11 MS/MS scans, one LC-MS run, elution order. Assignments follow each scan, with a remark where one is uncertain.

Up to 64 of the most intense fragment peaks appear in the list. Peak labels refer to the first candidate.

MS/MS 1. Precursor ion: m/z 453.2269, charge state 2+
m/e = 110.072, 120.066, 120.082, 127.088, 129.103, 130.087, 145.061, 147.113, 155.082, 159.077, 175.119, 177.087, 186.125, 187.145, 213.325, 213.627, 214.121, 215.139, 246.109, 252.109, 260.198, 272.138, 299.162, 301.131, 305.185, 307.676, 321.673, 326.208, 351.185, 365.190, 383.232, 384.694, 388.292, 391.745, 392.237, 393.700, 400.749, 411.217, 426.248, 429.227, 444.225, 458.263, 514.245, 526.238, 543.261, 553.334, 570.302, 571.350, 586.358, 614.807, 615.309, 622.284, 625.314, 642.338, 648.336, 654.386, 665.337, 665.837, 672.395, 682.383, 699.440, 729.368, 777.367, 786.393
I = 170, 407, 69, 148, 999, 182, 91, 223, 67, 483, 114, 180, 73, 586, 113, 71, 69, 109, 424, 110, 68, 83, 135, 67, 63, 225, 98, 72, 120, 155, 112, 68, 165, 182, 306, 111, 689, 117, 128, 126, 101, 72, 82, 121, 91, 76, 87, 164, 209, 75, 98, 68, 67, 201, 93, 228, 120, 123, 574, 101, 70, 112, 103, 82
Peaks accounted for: 120.07 [y1], 177.09 [y2], 429.23 [b3], 272.14 [b4^2+], 642.34 [b5], 321.67 [b5^2+], 729.37 [b6], 365.19 [b6^2+], 786.39 [b7], 393.70 [b7^2+], 159.08 [y2-H2O], 246.11 [y3-H2O], 411.22 [b3-H2O], 526.24 [b4-NH3], 625.31 [b5-NH3], 384.69 [b7-H2O^2+], 444.23 [prec-H2O^2+], 514.25 [int(YHNV)], 110.07 [immonium H]
Shortlist:
* KYHNVSGT, probability 99%
Elemental formula: C39H60N12O13; Observed mass: 904.439 Da

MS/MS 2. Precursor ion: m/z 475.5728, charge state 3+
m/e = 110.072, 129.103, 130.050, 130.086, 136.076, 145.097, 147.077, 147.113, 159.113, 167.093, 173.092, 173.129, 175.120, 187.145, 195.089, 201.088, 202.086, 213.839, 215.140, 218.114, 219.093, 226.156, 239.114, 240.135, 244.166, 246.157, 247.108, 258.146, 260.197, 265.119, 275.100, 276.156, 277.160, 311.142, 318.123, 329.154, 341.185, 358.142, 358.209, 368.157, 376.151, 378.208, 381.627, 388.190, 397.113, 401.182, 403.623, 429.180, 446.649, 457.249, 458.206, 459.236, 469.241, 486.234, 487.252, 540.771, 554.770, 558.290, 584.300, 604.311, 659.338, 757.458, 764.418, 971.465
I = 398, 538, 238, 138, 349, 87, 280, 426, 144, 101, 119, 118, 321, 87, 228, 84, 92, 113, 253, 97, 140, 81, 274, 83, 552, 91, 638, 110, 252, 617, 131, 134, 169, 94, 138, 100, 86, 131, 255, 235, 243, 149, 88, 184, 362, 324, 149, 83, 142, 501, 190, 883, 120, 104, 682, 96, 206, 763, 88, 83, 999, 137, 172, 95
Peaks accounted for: 147.08 [y1], 218.11 [y2], 239.11 [b2], 368.16 [b3], 971.47 [b8], 486.23 [b8^2+], 554.77 [b9^2+], 130.05 [y1-NH3], 201.09 [y2-NH3], 110.07 [immonium H]
Shortlist:
* THEPQLQHHVAQ, probability 70%
* other, probability 30%
Observed mass: 1423.697 Da

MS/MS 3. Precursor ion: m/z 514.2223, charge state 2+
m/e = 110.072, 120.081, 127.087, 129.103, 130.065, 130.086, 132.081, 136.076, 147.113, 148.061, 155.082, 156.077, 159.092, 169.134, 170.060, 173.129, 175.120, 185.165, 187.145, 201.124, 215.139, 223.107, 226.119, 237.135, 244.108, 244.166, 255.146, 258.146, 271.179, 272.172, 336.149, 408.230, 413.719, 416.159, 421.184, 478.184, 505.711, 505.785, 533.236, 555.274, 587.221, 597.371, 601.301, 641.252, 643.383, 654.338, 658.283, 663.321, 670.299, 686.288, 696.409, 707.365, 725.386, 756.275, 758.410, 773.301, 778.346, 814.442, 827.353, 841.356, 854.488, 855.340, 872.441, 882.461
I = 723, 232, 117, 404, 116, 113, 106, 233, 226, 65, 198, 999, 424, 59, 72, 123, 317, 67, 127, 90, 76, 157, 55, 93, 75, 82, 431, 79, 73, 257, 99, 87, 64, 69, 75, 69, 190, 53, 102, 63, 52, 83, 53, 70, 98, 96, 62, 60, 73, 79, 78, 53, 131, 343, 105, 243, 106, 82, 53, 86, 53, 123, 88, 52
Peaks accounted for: 156.08 [y1], 255.15 [y2], 533.24 [y4], 670.30 [y5], 841.36 [y7], 421.18 [y7^2+], 244.11 [b2], 773.30 [b6], 237.14 [y2-H2O], 478.18 [b4-NH3], 641.25 [b5-NH3], 756.28 [b6-NH3], 855.34 [b7-NH3], 505.71 [prec-NH3^2+], 416.16 [int(HYD)], 110.07 [immonium H], 136.08 [immonium Y], 159.09 [immonium W]
Shortlist:
* WGNHYDVH, probability 99%
Elemental formula: C47H58N14O13; Observed mass: 1026.430 Da

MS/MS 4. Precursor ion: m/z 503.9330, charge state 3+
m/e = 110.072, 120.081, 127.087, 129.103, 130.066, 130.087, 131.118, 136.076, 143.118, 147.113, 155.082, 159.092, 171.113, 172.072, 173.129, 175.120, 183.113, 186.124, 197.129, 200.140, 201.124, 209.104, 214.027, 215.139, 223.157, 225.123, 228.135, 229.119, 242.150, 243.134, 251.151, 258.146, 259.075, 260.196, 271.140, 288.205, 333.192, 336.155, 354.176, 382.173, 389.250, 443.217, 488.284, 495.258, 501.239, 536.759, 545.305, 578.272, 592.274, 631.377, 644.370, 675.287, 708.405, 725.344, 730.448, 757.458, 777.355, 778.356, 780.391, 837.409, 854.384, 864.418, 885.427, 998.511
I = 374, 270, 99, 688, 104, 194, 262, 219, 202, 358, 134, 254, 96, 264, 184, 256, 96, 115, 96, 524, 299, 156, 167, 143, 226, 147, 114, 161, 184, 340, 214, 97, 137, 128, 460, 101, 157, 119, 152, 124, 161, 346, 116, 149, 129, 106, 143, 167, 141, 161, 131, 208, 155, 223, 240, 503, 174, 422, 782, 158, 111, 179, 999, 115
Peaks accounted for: 147.11 [y1], 675.29 [y5], 885.43 [y7], 443.22 [y7^2+], 998.51 [y8], 242.15 [b2], 129.10 [y1-H2O], 130.09 [y1-NH3], 225.12 [b2-NH3], 495.26 [b5-NH3], 271.14 [int(GNV)], 110.07 [immonium H]
Shortlist:
* LQGNVIPIH(cam)C(cam)SSK, probability 40%
* other, probability 60%
Observed mass: 1508.777 Da

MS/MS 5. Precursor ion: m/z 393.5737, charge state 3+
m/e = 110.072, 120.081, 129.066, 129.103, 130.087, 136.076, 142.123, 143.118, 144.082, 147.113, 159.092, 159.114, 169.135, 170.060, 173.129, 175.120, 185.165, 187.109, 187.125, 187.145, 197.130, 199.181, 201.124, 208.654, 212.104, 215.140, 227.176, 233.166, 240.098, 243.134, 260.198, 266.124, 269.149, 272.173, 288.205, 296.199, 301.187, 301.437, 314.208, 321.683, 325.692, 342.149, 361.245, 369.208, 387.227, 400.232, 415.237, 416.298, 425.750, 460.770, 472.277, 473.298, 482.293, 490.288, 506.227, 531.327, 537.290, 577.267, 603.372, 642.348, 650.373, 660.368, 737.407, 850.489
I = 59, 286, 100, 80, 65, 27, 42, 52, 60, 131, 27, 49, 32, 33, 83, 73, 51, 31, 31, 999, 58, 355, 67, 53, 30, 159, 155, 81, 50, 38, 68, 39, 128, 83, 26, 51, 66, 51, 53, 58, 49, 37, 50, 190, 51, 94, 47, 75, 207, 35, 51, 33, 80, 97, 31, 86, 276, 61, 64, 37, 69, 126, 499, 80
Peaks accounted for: 175.12 [y1], 272.17 [y2], 400.23 [y3], 537.29 [y4], 269.15 [y4^2+], 650.37 [y5], 325.69 [y5^2+], 737.41 [y6], 369.21 [y6^2+], 850.49 [y7], 425.75 [y7^2+], 482.29 [y8^2+], 215.14 [b2], 197.13 [b2-H2O], 187.15 [a2], 173.13 [int(LS-CO)], 199.18 [int(II-CO)], 201.12 [int(LS)], 227.18 [int(II)], 266.12 [int(HQ)], 296.20 [int(ILS-H2O)], 314.21 [int(ILS)], 110.07 [immonium H]
Shortlist:
* TIILSIHQPR selected as M+1, probability 99%
Elemental formula: C53H92N16O14; Observed mass: 1177.699 Da (M+1 peak)

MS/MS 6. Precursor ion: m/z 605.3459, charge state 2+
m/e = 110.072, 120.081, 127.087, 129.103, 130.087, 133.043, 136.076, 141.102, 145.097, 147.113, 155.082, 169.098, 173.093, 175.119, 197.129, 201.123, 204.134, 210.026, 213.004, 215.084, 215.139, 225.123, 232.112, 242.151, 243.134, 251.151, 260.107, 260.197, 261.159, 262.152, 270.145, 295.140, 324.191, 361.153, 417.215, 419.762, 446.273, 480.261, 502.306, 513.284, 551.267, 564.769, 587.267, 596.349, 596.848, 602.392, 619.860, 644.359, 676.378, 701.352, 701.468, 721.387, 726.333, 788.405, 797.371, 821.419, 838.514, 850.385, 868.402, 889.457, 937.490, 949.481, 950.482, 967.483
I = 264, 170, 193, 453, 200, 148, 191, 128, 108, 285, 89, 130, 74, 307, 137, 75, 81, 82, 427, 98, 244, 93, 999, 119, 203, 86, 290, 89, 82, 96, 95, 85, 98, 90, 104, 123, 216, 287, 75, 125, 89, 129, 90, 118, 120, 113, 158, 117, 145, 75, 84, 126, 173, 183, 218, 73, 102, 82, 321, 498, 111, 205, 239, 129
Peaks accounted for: 147.11 [y1], 260.20 [y2], 602.39 [y6], 701.47 [y7], 838.51 [y8], 419.76 [y8^2+], 721.39 [b6], 950.48 [b9], 129.10 [y1-H2O], 130.09 [y1-NH3], 596.35 [prec-H2O^2+], 110.07 [immonium H], 596.85 [prec-H2O^2+ iso1]
Shortlist:
* EEIHVITGALK, probability 95%
Elemental formula: C54H92N14O17; Observed mass: 1208.677 Da

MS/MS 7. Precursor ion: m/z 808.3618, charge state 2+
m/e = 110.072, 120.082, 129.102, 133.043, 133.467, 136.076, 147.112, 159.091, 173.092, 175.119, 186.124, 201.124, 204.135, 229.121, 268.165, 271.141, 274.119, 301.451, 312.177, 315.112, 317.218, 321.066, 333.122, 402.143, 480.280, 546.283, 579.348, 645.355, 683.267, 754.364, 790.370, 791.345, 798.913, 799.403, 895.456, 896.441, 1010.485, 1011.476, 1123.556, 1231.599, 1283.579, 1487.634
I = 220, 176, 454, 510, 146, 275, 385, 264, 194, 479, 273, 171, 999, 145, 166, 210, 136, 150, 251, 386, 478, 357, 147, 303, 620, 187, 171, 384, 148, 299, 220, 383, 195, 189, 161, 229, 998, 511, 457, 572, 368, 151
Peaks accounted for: 147.11 [y1], 204.14 [y2], 317.22 [y3], 480.28 [y4], 579.35 [y5], 895.46 [y8], 1010.49 [y9], 1123.56 [y10], 1283.58 [y11], 173.09 [b2], 333.12 [b3], 129.10 [y1-H2O], 186.12 [y2-H2O], 315.11 [b3-H2O], 274.12 [int(C(cam)L)], 321.07 [int(C(cam)C(cam))], 133.04 [immonium C(cam)], 136.08 [immonium Y]
Shortlist:
* ATC(cam)C(cam)LN(deam)SNDVYIGK, probability 60%
* ATC(cam)C(cam)LNSN(deam)DVYIGK, probability 35%
Too few site-determining ions to place the modification firmly.
Observed mass: 1614.709 Da

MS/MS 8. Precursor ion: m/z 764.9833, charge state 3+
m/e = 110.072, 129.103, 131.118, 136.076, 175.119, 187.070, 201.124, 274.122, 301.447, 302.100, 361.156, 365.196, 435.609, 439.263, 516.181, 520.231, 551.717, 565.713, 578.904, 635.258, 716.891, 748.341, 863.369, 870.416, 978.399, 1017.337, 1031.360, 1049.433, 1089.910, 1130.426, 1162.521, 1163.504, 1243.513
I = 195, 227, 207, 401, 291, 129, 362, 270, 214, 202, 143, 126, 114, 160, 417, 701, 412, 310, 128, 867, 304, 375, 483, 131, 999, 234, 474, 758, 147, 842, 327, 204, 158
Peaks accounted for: 175.12 [y1], 520.23 [y4], 635.26 [y5], 748.34 [y6], 863.37 [y7], 978.40 [y8], 1049.43 [y9], 1162.52 [y10], 274.12 [b2], 1031.36 [b8], 516.18 [b8^2+], 1130.43 [b9], 565.71 [b9^2+], 1243.51 [b10], 187.07 [int(AD)], 302.10 [int(ADD)], 110.07 [immonium H]
Shortlist:
* LC(cam)EC(cam)SHDEVLADDLDANC(cam)R selected as M+1, probability 99%
Elemental formula: C89H142N28O37S3; Observed mass: 2291.928 Da (M+1 peak)

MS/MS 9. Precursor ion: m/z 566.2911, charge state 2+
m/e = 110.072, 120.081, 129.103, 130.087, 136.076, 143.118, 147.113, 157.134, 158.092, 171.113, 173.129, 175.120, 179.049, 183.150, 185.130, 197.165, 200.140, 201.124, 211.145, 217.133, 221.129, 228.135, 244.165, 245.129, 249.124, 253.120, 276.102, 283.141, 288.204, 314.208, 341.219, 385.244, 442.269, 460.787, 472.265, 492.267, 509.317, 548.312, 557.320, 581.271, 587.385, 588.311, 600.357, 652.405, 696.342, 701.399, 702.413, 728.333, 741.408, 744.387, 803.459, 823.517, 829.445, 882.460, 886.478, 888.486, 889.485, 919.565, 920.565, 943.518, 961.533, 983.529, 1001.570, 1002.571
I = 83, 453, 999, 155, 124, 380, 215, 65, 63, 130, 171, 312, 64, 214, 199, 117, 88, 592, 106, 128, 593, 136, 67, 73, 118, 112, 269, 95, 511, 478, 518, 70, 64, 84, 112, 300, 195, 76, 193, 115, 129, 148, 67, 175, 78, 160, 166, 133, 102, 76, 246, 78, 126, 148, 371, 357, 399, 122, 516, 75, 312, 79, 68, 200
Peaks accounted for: 147.11 [y1], 244.17 [y2], 341.22 [y3], 442.27 [y4], 652.41 [y6], 882.46 [y8], 249.12 [b2], 129.10 [y1-H2O], 130.09 [y1-NH3], 221.13 [a2], 120.08 [immonium F]
Shortlist:
* TFDDPLTPPK selected as M+1, probability 90%
Elemental formula: C52H79N11O17; Observed mass: 1130.568 Da (M+1 peak)

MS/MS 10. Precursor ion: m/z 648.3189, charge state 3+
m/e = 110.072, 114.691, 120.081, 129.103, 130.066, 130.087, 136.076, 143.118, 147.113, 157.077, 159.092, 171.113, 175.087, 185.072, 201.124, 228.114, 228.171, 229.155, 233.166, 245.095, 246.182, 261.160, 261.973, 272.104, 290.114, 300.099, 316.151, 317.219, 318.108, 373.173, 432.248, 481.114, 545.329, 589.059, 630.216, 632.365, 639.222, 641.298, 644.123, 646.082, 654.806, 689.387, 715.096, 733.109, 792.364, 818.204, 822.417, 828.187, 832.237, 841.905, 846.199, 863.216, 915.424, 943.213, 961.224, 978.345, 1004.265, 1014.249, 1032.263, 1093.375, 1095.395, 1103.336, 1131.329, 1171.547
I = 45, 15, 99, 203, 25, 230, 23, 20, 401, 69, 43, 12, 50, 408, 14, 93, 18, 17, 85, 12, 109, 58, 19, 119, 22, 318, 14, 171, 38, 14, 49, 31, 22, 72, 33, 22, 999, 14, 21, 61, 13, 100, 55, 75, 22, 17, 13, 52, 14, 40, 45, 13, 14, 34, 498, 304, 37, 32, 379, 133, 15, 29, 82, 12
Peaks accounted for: 641.30 [y5], 792.36 [y14^2+], 841.91 [y15^2+], 915.42 [y16^2+], 261.16 [b2], 233.17 [a2], 110.07 [immonium H], 120.08 [immonium F]
Shortlist:
* IFVGGLKDDIEDEHLQD, probability 40%
* other, probability 60%
Observed mass: 1941.935 Da

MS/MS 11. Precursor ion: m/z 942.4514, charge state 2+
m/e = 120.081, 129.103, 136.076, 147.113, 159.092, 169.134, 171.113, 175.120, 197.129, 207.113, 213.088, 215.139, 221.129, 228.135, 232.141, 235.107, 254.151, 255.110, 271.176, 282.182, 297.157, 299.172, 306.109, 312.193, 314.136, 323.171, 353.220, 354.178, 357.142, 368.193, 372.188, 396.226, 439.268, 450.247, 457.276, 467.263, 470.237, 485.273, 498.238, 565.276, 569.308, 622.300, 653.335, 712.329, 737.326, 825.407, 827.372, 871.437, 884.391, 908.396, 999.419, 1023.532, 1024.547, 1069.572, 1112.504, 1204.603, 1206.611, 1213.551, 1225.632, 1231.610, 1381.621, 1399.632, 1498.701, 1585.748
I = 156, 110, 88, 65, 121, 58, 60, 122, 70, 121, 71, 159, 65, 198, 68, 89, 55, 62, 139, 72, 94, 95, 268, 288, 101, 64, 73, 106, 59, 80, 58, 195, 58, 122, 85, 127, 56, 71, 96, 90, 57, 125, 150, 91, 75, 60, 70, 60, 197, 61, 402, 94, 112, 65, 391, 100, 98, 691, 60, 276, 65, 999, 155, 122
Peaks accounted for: 175.12 [y1], 232.14 [y2], 450.25 [y4], 622.30 [y5], 737.33 [y6], 884.39 [y7], 999.42 [y8], 1112.50 [y9], 1213.55 [y10], 1399.63 [y11], 1498.70 [y12], 171.11 [b2], 228.14 [b3], 299.17 [b4], 485.27 [b6], 1381.62 [y11-H2O], 368.19 [b5-H2O], 467.26 [b6-H2O], 271.18 [a4], 457.28 [a6], 197.13 [int(TL-H2O)], 215.14 [int(TL)], 120.08 [immonium F], 159.09 [immonium W]
Shortlist:
* LGGASVWTLDFDD(cam)FAGR, probability 45%
* LGGASVWTLDFD(cam)DFAGR, probability 30%
* other, probability 25%
Too few site-determining ions to place the modification firmly.
Observed mass: 1882.888 Da

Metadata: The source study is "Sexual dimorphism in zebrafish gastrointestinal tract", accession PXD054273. Sample: Danio rerio. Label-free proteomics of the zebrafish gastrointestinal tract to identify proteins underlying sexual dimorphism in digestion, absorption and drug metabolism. Proteolytic enzyme: trypsin. Measured on Q Exactive HF (HCD).